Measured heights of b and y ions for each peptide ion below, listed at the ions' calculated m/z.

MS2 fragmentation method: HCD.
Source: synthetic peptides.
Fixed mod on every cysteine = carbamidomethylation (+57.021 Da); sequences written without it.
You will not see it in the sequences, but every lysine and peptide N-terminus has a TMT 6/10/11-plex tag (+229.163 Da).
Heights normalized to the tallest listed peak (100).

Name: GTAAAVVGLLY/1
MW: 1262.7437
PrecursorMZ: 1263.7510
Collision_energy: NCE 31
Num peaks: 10
287.192 2 b1
388.239 5 b2
459.276 12 b3
530.314 31 b4
601.351 81 b5
700.419 100 b6
799.488 62 b7
856.509 63 b8
969.593 52 b9
1082.677 25 b10

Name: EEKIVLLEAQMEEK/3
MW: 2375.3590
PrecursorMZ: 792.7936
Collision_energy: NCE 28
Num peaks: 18
376.276 31 y1
479.802 19 b4^2
505.318 31 y2
529.337 56 b5^2
585.879 75 b6^2
634.361 44 y3
642.421 69 b7^2
706.942 100 b8^2
742.460 81 b9^2
765.401 56 y4
806.490 81 b10^2
872.010 25 b11^2
893.460 25 y5
936.531 19 b12^2
964.497 25 y6
1001.053 12 b13^2
1093.540 19 y7
1206.624 12 y8

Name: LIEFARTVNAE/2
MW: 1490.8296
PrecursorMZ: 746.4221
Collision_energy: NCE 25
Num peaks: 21
148.060 4 y1
219.098 10 y2
333.140 19 y3
343.254 100 b1
432.209 2 y4
456.338 54 b2
480.297 27 b6^2
530.821 10 b7^2
533.257 3 y5
580.355 26 b8^2
585.381 45 b3
637.377 56 b9^2
672.896 94 b10^2
689.358 7 y6
732.449 9 b4
760.395 9 y7
803.486 8 b5
907.463 22 y8
1036.506 16 y9
1149.590 22 y10
1159.704 3 b8

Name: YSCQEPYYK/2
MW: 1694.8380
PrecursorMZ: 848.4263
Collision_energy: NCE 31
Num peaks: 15
376.276 32 y1
393.234 32 b1
480.266 15 b2
539.339 20 y2
640.296 9 b3
702.402 4 y3
768.355 21 b4
799.455 100 y4
897.397 83 b5
928.498 17 y5
1056.556 10 y6
1157.513 15 b7
1216.587 11 y7
1303.619 32 y8
1320.577 16 b8

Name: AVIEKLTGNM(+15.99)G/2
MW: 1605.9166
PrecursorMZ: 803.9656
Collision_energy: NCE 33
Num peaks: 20
223.075 5 y2
301.207 100 b1
337.118 3 y3
394.139 4 y4
400.276 33 b2
495.187 5 y5
500.334 19 b5^2
513.360 17 b3
556.876 31 b6^2
607.400 47 b7^2
635.910 15 b8^2
642.402 18 b4
692.932 64 b9^2
766.450 18 b10^2
965.529 6 y7
999.660 7 b5
1094.571 6 y8
1112.744 7 b6
1207.655 7 y9
1306.724 6 y10

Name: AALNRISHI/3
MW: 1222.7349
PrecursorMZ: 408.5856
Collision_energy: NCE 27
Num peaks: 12
132.102 15 y1
269.161 5 y2
301.207 1 b1
356.193 2 y3
372.244 7 b2
378.240 11 b5^2
434.782 6 b6^2
462.275 1 y8^2
478.298 63 b7^2
485.328 3 b3
546.827 100 b8^2
955.589 1 b7

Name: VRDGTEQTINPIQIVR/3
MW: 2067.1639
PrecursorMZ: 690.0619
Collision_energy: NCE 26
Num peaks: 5
558.796 50 b8^2
615.338 100 b9^2
672.359 100 b10^2
725.467 50 y6
839.510 50 y7

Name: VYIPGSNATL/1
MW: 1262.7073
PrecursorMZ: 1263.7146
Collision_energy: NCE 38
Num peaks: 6
329.239 60 b1
492.302 100 b2
605.386 24 b3
659.336 6 y7
759.460 1 b5
960.535 1 b7

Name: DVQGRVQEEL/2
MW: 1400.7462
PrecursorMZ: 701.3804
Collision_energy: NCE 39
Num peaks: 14
132.102 14 y1
345.197 100 b1
393.227 41 b5^2
442.761 8 b6^2
444.266 53 b2
506.790 12 b7^2
518.246 5 y4
571.312 25 b8^2
572.324 63 b3
629.346 24 b4
635.833 20 b9^2
830.437 12 y7
958.495 19 y8
1057.564 52 y9

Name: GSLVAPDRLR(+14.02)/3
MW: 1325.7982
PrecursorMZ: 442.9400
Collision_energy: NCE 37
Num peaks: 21
189.135 30 y1
229.664 33 y3^2
287.192 3 b1
302.219 8 y2
335.703 15 y5^2
371.222 9 y6^2
374.224 37 b2
420.756 5 y7^2
458.320 10 y3
477.298 4 y8^2
487.308 100 b3
513.301 10 b8^2
520.814 5 y9^2
569.843 2 b9^2
573.347 1 y4
586.376 50 b4
657.413 14 b5
670.399 8 y5
741.437 4 y6
840.505 2 y7
869.493 4 b7

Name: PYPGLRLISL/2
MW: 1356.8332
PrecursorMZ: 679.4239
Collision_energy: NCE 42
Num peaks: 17
132.102 14 y1
219.134 24 y2
327.223 6 b1
332.218 2 y3
457.276 66 b6^2
490.286 100 b2
513.819 11 b7^2
570.361 8 b8^2
587.339 4 b3
601.403 7 y5
613.877 13 b9^2
644.361 57 b4
714.487 3 y6
757.445 27 b5
771.509 5 y7
868.561 68 y8
1031.625 17 y9

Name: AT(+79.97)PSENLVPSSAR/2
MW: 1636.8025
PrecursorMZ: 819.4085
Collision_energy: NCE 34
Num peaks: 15
175.119 13 y1
246.156 2 y2
301.207 18 b1
333.188 1 y3
482.221 21 b2
517.273 28 y5
616.341 5 y6
729.425 4 y7
843.468 11 y8
909.392 2 b6
972.511 3 y9
1022.476 3 b7
1059.543 3 y10
1121.544 6 b8
1156.596 100 y11

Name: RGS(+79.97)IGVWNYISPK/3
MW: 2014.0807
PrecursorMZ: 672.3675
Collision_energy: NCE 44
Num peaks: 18
193.639 4 b1^2
222.150 9 b2^2
237.168 11 y2^2
305.649 11 b3^2
376.276 89 y1
390.702 16 b5^2
440.236 10 b6^2
443.293 4 b2
473.328 100 y2
475.779 2 y6^2
560.361 47 y3
590.297 5 b8^2
618.353 3 y8^2
673.445 15 y4
780.397 2 b5
836.508 3 y5
879.465 2 b6
1235.699 1 y8